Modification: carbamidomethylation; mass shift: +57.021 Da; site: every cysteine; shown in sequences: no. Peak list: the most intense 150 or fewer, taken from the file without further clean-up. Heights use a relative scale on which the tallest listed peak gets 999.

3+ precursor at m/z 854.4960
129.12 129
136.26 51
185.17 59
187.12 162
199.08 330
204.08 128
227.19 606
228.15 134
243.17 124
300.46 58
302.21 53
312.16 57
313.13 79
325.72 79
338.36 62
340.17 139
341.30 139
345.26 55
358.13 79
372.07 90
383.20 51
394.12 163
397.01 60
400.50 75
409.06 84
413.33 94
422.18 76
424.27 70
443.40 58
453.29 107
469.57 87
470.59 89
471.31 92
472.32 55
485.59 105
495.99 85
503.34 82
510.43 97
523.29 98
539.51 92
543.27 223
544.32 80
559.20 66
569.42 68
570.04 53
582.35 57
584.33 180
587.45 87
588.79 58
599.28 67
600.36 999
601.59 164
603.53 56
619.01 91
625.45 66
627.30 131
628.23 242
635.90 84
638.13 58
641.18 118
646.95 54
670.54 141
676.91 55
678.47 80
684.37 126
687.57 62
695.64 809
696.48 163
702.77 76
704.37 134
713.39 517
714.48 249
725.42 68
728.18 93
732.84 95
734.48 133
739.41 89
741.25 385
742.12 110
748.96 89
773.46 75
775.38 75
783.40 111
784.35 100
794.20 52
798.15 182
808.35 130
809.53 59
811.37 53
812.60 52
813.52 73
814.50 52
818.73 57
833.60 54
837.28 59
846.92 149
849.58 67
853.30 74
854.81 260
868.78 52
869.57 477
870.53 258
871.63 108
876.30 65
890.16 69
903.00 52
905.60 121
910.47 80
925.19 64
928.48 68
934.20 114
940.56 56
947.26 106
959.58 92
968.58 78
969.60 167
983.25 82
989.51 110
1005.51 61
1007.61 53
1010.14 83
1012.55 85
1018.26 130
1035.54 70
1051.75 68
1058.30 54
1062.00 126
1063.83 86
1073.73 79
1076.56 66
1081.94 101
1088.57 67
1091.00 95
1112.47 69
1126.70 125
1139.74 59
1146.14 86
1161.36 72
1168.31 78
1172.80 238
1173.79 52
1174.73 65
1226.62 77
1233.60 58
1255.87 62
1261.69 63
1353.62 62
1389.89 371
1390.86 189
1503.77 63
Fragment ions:
y(2): 204.08
y(6): 543.27
y(7): 600.36
y(8): 713.39
y(10): 869.57
y(11): 968.58
y(13)^2: 570.04
y(15)^2: 646.95
y(16): 1389.89
y(16)^2: 695.64
y(21)^2: 989.51
y(24)^2: 1168.31
b(2): 227.19
b(3): 340.17
b(5): 584.33
b(10): 1172.80
b(14)^2: 741.25
b(16)^2: 846.92
b(18)^2: 925.19
b(20)^2: 1010.14
y(1)-H2O: 129.12
y(2)-NH3: 187.12
y(7)-H2O: 582.35
a(2): 199.08
y(6) iso1: 544.32
y(8) iso1: 714.48
y(10) iso1: 870.53
b(10) iso1: 1173.79
y(16) iso1: 1390.86
Likeliest peptide: LLIEDLSFKLPPGGIVGVIGPNGAGK
Match probability: 99%
Modifications: none
Calculated mass: 2560.4629 Da
Matched intensity: 41%
Bond coverage: 13 of 25
Taxon: Methylorubrum extorquens

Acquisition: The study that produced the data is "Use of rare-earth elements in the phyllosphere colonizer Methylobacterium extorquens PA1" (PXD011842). Source organism: Methylorubrum extorquens PA1. Experimental condition: strain: PA1; material: bacterial cells. The proteins underwent trypsin digestion. The measurements used Orbitrap Fusion as the mass spectrometer and HCD for fragmentation. Fragment m/z values are accurate only to about 0.5.